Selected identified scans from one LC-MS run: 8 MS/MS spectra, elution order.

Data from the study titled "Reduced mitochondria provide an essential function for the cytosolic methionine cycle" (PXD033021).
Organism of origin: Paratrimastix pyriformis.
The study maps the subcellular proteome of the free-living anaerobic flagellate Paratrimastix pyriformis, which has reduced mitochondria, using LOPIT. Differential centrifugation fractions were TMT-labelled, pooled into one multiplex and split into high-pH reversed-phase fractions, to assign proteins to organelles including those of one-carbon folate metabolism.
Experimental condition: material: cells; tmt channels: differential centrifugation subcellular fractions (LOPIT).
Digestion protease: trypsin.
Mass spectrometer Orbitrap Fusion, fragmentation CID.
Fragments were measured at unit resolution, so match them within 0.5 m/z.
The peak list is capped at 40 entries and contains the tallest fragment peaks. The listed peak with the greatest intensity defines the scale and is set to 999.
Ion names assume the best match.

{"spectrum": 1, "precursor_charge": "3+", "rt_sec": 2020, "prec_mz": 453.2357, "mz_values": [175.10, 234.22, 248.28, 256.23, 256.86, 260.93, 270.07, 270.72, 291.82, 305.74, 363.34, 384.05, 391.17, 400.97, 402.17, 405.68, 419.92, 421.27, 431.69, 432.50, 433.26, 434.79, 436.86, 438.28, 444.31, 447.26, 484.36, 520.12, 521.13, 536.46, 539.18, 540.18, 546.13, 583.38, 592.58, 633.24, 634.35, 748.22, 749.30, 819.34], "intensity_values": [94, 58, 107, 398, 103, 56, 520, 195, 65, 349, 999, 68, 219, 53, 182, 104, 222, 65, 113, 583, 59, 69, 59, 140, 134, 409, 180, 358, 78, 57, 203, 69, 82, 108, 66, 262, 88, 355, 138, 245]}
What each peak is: 175.10: y1, 270.07: b3(2+), 305.74: b4(2+), 363.34: b5(2+), 391.17: y3, 402.17: b2, 419.92: b6(2+), 447.26: precursor-H2O(3+), 484.36: b7(2+), 520.12: y4, 521.13: y4+i, 539.18: b3, 540.18: b3+i, 583.38: b9-H2O(2+), 633.24: y5, 634.35: y5+i, 748.22: y6, 749.30: y6+i, 819.34: y7
Putative IDs:
1. (tmt)-ATHADLESER | 99%
Modified residues: a TMT 6/10/11-plex tag on the N-terminus
Theoretical neutral mass: 1356.6836 Da
Cleavages seen: 7 of 9
Species: Paratrimastix pyriformis
Neutral mass: 1356.685 Da

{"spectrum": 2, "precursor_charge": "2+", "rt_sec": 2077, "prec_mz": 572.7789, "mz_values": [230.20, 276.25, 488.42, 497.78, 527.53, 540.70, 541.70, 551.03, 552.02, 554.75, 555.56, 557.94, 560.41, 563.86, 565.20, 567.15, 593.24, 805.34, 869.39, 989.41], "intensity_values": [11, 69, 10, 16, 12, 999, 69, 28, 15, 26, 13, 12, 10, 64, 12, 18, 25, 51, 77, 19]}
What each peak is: 276.25: y2, 563.86: precursor-H2O(2+), 593.24: b3, 869.39: b5
Putative IDs:
1. (tmt)-YAEM(ox)ETR | 90%
Modified residues: a TMT 6/10/11-plex tag on the N-terminus and oxidation on M4
Theoretical neutral mass: 1143.5433 Da
Cleavages seen: 2 of 6
Species: Paratrimastix pyriformis
Neutral mass: 1143.543 Da

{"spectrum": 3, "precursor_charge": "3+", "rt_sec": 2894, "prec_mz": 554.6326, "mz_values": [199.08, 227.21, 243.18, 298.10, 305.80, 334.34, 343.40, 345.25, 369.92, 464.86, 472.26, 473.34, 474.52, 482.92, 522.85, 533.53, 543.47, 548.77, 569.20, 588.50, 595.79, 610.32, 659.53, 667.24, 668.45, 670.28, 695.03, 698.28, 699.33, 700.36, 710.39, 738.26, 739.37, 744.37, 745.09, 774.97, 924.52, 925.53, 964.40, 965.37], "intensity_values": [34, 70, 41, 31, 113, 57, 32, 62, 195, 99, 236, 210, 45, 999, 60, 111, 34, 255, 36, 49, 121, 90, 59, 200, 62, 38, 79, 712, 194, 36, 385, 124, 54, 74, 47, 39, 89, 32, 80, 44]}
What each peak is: 305.80: y5(2+), 334.34: y6(2+), 343.40: b1, 345.25: y3, 369.92: y7(2+), 472.26: b2, 482.92: y9(2+), 548.77: precursor-H2O(3+), 569.20: b3, 595.79: y11(2+) or b9(2+), 610.32: y5, 659.53: b10(2+), 667.24: y6, 695.03: b11(2+), 698.28: b4, 699.33: b4+i, 738.26: y7, 739.37: y7+i, 744.37: b12(2+), 924.52: b6, 925.53: b6+i, 964.40: y9, 965.37: y9+i
Putative IDs:
1. (tmt)-IEPEPEAGHQAVR | 99%
Modified residues: a TMT 6/10/11-plex tag on the N-terminus
Theoretical neutral mass: 1660.8736 Da
Cleavages seen: 10 of 12
Species: Paratrimastix pyriformis
Neutral mass: 1660.876 Da

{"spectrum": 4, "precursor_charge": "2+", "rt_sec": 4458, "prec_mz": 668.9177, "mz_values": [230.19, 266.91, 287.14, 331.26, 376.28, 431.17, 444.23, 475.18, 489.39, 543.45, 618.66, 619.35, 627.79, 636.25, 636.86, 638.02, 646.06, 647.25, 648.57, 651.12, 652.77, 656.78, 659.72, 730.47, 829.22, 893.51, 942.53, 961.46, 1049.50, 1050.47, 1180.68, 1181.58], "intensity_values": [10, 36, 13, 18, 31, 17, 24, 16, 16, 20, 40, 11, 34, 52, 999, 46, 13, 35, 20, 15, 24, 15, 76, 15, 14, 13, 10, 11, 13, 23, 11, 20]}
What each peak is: 376.28: y1, 444.23: b2, 543.45: b3, 647.25: y4
Putative IDs:
1. (tmt)-TIVM(ox)ATVK(tmt) | 90%
Modified residues: a TMT 6/10/11-plex tag on the N-terminus, oxidation on M4 and a TMT 6/10/11-plex tag on K8
Theoretical neutral mass: 1335.8202 Da
Cleavages seen: 4 of 7
Species: Paratrimastix pyriformis
Neutral mass: 1335.821 Da

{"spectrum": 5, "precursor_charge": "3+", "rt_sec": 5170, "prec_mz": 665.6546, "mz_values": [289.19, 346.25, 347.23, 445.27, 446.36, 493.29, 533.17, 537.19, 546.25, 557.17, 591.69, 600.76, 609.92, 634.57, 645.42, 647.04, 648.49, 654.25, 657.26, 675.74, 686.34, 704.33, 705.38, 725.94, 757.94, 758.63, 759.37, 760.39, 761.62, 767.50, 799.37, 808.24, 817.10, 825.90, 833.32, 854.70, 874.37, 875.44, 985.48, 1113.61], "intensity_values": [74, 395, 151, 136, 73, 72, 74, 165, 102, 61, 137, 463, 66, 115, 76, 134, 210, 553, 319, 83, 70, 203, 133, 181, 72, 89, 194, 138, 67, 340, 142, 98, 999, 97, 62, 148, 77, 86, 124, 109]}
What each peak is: 289.19: y3, 346.25: y4, 445.27: y5, 546.25: y6, 609.92: y12-H2O(2+), 686.34: y8-H2O, 704.33: y8, 759.37: b5, 874.37: b6
Putative IDs:
1. (tmt)-MLDAVDC(cam)EQGTTVGGGR | 99%
Modified residues: a TMT 6/10/11-plex tag on the N-terminus and carbamidomethylation on C7
Theoretical neutral mass: 1993.9400 Da
Cleavages seen: 7 of 16
Species: Paratrimastix pyriformis
Neutral mass: 1993.942 Da

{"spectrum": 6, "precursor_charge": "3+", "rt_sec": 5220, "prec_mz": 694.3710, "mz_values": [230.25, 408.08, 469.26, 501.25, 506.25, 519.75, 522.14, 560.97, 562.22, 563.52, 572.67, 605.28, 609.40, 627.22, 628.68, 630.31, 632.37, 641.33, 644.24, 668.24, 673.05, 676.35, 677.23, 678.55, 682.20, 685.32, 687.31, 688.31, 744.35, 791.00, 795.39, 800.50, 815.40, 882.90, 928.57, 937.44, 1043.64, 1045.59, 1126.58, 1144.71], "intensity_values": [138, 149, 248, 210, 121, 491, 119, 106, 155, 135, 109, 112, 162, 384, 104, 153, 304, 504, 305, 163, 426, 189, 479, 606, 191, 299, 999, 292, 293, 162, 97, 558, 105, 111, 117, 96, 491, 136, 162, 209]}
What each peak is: 408.08: b5(2+), 469.26: y9(2+), 501.25: y5, 519.75: y10(2+), 572.67: b8(2+) or y16(3+), 630.31: y6, 632.37: b9-H2O(2+), 641.33: b9(2+), 668.24: b4, 687.31: y7, 688.31: y7+i, 791.00: b12(2+), 800.50: y8, 815.40: b5, 882.90: b14(2+), 928.57: b6, 937.44: y9, 1043.64: b7, 1126.58: b8-H2O, 1144.71: b8
Putative IDs:
1. (tmt)-HTAEFIDTHLGEALAAR | 99%
Modified residues: a TMT 6/10/11-plex tag on the N-terminus
Theoretical neutral mass: 2080.0904 Da
Cleavages seen: 10 of 16
Species: Paratrimastix pyriformis
Neutral mass: 2080.091 Da

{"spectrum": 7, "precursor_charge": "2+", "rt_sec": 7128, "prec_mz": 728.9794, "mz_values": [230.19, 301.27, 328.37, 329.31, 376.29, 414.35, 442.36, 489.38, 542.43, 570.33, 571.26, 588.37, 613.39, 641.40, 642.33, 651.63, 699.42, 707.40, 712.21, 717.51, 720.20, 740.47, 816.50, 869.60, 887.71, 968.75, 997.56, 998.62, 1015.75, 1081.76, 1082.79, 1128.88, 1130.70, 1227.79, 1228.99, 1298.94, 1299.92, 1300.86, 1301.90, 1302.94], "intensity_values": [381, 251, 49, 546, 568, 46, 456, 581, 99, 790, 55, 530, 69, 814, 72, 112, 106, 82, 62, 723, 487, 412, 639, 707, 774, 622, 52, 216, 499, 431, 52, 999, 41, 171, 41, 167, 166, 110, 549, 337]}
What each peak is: 301.27: a1, 329.31: b1, 376.29: y1, 414.35: a2, 442.36: b2, 489.38: y2, 542.43: a3, 570.33: b3, 571.26: b3+i, 588.37: y3, 613.39: a4, 641.40: b4, 642.33: b4+i, 699.42: y4-H2O, 717.51: y4, 720.20: precursor-H2O(2+), 740.47: b5, 816.50: y5, 869.60: b6, 887.71: y6, 968.75: b7, 997.56: y7-H2O, 998.62: y7-NH3, 1015.75: y7, 1081.76: b8, 1082.79: b8+i, 1128.88: y8
Putative IDs:
1. (tmt)-VLQAVEVLK(tmt) | 99%
Modified residues: a TMT 6/10/11-plex tag on the N-terminus and a TMT 6/10/11-plex tag on K9
Theoretical neutral mass: 1455.9430 Da
Cleavages seen: 8 of 8
Species: Paratrimastix pyriformis
Neutral mass: 1455.944 Da

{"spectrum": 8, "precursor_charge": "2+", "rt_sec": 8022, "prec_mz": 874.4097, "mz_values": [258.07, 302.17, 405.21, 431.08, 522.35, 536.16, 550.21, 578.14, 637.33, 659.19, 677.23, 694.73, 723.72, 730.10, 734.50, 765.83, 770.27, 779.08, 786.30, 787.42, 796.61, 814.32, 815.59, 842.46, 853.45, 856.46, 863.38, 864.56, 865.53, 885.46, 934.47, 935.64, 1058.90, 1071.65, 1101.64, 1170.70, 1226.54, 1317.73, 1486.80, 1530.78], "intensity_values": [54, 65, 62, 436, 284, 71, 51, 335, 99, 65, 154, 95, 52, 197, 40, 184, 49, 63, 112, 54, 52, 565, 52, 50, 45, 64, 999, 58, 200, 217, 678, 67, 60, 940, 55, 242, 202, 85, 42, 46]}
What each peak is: 302.17: b2, 431.08: b3, 522.35: y4, 536.16: y9(2+), 550.21: a4, 578.14: b4, 637.33: y5, 677.23: b5, 723.72: y12(2+), 786.30: a6, 814.32: b6, 863.38: y7, 864.56: y7+i, 865.53: precursor-H2O(2+), 885.46: b7, 934.47: y8, 935.64: y8+i, 1071.65: y9, 1170.70: y10, 1226.54: b10, 1317.73: y11, 1486.80: b12
Putative IDs:
1. (ac)-MQEFVHAPEDFLSR | 99%
Modified residues: acetylation on the N-terminus
Theoretical neutral mass: 1746.8036 Da
Cleavages seen: 9 of 13
Species: Paratrimastix pyriformis
Neutral mass: 1746.805 Da